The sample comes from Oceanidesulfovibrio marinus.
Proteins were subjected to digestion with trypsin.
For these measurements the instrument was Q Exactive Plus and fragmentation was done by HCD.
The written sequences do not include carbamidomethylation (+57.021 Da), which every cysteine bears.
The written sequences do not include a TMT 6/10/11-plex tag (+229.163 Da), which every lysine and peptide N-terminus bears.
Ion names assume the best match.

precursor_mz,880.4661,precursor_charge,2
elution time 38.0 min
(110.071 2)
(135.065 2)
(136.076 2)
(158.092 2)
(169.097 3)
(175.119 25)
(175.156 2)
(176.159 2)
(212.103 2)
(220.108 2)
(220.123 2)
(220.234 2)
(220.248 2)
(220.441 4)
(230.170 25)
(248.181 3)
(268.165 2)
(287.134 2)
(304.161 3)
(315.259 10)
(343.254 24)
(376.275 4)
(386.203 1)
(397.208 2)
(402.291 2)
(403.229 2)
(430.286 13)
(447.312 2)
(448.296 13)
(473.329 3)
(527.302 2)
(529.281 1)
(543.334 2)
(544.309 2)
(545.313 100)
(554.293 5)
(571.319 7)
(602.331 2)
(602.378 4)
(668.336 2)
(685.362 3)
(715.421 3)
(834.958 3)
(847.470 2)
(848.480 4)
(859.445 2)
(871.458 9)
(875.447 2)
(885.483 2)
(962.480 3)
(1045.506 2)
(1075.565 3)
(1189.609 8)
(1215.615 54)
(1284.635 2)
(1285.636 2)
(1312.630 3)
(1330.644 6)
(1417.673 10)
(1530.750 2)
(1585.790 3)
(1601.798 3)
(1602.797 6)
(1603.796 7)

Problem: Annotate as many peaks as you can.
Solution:
545.313 b3
1215.615 y11
230.170 tag ion
175.119 y1
343.254 b1
430.286 b2
315.259 a1
1417.673 y13
871.458 prec-H2O^2
1189.609 b9
571.319 y5
1330.644 y12
554.293 y5-NH3
1075.565 b8
685.362 y6
1312.630 y12-H2O
715.421 b5
304.161 y2
169.097 PA internal
962.480 b7
1045.506 y9
885.483 y8
287.134 y2-NH3
527.302 b3-H2O
268.165 PAV internal
397.208 PAVE internal
403.229 y3
668.336 y6-NH3
875.447 b6
402.291 a2
212.103 NP internal
602.331 b4
158.092 y1-NH3
386.203 y3-NH3

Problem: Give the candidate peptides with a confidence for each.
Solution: LSN[Deamidated]GLCSLNPAVER
Est. probability: 99%
Other candidates: n/a

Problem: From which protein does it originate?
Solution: Ribonuclease R (rnr, A0ABX6N9Z5), residues 334 to 347.